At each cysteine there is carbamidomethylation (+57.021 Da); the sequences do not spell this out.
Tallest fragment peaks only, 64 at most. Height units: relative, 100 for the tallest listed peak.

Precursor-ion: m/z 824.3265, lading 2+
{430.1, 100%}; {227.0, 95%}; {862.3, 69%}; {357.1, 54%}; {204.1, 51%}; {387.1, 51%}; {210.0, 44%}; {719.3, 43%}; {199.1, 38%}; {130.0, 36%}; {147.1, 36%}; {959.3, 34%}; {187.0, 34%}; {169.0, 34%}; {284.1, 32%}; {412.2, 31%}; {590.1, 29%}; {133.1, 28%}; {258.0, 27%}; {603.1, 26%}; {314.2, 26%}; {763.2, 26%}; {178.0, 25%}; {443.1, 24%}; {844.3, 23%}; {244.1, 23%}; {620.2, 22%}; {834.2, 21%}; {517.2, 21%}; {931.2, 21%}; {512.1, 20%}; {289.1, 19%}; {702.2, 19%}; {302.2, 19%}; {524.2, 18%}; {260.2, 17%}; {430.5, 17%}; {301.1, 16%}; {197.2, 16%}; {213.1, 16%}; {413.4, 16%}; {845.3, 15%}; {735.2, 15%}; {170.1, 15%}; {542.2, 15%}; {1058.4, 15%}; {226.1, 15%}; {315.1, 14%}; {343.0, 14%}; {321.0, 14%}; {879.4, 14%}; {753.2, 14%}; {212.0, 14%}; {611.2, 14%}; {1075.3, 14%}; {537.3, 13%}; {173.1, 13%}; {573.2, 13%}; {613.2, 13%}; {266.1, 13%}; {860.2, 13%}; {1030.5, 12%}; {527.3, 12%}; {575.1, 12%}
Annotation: y1 at 147.1; y2 at 204.1; y4 at 430.1; y5 at 590.1; b2 at 197.2; b5 at 542.2; b6 at 702.2; b7 at 862.3; b8 at 959.3; b9 at 1058.4; y1-NH3 at 130.0; y2-NH3 at 187.0; y5-NH3 at 573.2; b5-H2O at 524.2; b7-H2O at 844.3; a2 at 169.0; a7 at 834.2; b7-H2O isotope at 845.3
Top candidate: VPTDECCPVCPEGQ
Posterior probability: 99%
Alternative assignments: none found
Explained intensity: 35%; Bonds covered: 9 of 13; Observed mass: 1646.638 Da; Specificity: one end was not made by the enzyme; Residues whose order the peaks leave open: V1-P2, T3-E5, P11-E12

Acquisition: The proteins had been digested by trypsin. Fragmentation = HCD. Fragment masses are of low resolution, good to about 0.5 m/z.